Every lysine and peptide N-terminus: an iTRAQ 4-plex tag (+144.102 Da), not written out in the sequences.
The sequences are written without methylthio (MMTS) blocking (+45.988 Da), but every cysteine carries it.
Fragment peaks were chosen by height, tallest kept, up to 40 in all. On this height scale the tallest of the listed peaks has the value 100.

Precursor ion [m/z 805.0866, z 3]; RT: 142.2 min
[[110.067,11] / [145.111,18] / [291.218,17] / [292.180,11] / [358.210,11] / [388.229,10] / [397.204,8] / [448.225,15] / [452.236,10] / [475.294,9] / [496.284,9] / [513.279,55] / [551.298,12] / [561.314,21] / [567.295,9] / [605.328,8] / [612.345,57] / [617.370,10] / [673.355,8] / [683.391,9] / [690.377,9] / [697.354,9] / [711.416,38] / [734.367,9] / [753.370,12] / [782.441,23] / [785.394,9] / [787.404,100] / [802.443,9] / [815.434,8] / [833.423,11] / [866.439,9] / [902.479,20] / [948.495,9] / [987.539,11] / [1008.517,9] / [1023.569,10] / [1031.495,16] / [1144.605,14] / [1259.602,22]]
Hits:
1. APAEVVATTGIDLEDPEIWSR | 90%
Calculated mass: 2412.2295 Da
Error: +3.5 ppm
Explained intensity: 53%
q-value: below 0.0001
Protein's organism: Acidithiobacillus ferrooxidans
Precursor neutral mass: 2412.238 Da
Interpreted peaks:
- y3+, 448.23
- b4+, 513.28
- y4+, 561.31
- b5+, 612.35
- b6+, 711.42
- b7+, 782.44
- y6+, 787.40
- b10-H2O+, 1023.57
- y8+, 1031.50
- y10+, 1259.60

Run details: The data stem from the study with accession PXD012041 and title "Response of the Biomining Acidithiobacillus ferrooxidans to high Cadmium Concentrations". Species: Acidithiobacillus ferrooxidans ATCC 53993. Recorded for this sample: strain: ATCC 53993; material: cells; itraq mix: control (114), adapted to 100 mM CdSO4 (115), 60 min shock in 75 mM CdSO4 (116). Digested with trypsin. Spectra from TripleTOF 5600.